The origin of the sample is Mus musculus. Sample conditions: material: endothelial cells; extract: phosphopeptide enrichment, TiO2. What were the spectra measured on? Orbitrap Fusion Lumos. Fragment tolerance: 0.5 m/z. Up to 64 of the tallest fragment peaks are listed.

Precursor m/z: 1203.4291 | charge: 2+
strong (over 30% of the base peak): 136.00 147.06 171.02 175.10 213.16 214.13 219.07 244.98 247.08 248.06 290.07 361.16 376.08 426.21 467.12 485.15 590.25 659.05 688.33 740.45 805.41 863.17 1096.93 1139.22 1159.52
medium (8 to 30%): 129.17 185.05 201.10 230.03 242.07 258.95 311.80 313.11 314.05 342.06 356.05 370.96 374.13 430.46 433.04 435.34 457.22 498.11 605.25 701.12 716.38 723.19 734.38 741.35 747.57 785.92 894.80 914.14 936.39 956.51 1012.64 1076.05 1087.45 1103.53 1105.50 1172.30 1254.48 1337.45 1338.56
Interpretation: DMEAIS[+79.9663]EDT[+79.9663]DFEEEDEITK
Match probability: 0.99
Modified residues: phosphorylation on S6 and phosphorylation on T9
Chemical formula: C92H142N20O49P2S
Monoisotopic mass: 2404.8430 Da
Precursor error: +0.2 ppm
Explained intensity: 28%
Protein: AT-rich interactive domain-containing protein 4B (Arid4b, A2CG63)
Location: 785-803
Measured neutral mass: 2404.844 Da
Peaks accounted for: {"b3": 376.08, "b2": 247.08, "a2": 219.07, "y18-H3PO4++": 1096.93, "y1": 147.06, "y7": 863.17, "y3": 361.16, "y6": 734.38, "y5": 605.25, "y10": 1254.48, "y11-H3PO4 M+1": 1338.56, "y11-H3PO4": 1337.45, "y2-H2O or b2-NH3": 230.03}